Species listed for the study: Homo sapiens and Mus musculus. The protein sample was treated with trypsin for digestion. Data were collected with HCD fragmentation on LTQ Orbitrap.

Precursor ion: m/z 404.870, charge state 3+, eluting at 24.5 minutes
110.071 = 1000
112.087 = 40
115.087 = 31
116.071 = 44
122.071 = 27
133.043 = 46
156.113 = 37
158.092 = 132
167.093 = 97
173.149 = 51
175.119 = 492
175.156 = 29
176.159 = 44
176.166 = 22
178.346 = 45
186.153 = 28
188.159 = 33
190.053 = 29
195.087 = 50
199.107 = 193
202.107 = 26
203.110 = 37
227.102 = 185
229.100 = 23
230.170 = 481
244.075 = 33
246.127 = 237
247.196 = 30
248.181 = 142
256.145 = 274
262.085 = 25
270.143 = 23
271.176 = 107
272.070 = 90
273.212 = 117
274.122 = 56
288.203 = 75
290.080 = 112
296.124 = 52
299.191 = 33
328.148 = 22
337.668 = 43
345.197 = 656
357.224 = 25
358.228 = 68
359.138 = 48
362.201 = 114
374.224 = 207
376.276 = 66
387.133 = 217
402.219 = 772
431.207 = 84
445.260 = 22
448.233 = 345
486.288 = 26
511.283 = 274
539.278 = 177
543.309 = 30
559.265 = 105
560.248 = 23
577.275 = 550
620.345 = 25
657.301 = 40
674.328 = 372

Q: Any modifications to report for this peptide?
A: Yes, it bears a TMT 6/10/11-plex tag on the N-terminus, deamidation on N1 and carbamidomethylation on C6.

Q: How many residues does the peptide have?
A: 8 residues in total.

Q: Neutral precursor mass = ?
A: 1211.588 Da, i.e. (m/z − 1.00728) × 3.

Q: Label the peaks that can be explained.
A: [(175.119, "y1 +R"), (288.203, "y2 +I"), (448.233, "y3 +C[Carbamidomethyl]"), (577.275, "y4 +E"), (674.328, "y5 +P"), (337.668, "y5^2+"), (345.197, "b1 +[TMT6plex]-N[Deamidated]"), (402.219, "b2 +G"), (539.278, "b3 +H"), (270.143, "b3^2+"), (158.092, "y1-17"), (271.176, "y2-17"), (431.207, "y3-17"), (559.265, "y4-18"), (560.248, "y4-17"), (657.301, "y5-17"), (374.224, "a2"), (511.283, "a3"), (167.093, "internal-GH-28"), (195.087, "internal-GH"), (199.107, "internal-PE-28"), (227.102, "internal-PE"), (246.127, "internal-C[Carbamidomethyl]I-28"), (262.085, "internal-EC[Carbamidomethyl]-28"), (272.070, "internal-EC[Carbamidomethyl]-18"), (274.122, "internal-C[Carbamidomethyl]I"), (290.080, "internal-EC[Carbamidomethyl]"), (387.133, "internal-PEC[Carbamidomethyl]"), (110.071, "imm H"), (112.087, "imm R-17"), (133.043, "imm C(cam)"), (230.170, "whole tag")]

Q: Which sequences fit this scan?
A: [TMT6plex]-N[Deamidated]GHPEC[Carbamidomethyl]IR
Reliability: high

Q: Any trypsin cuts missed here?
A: None were missed.

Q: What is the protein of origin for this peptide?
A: Ankycorbin (Rai14, Q9EP71, Mus musculus), residues 96 to 103.

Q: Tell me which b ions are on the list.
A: b1, b2 and b3.

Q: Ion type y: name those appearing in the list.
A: y1, y2, y3, y4 and y5.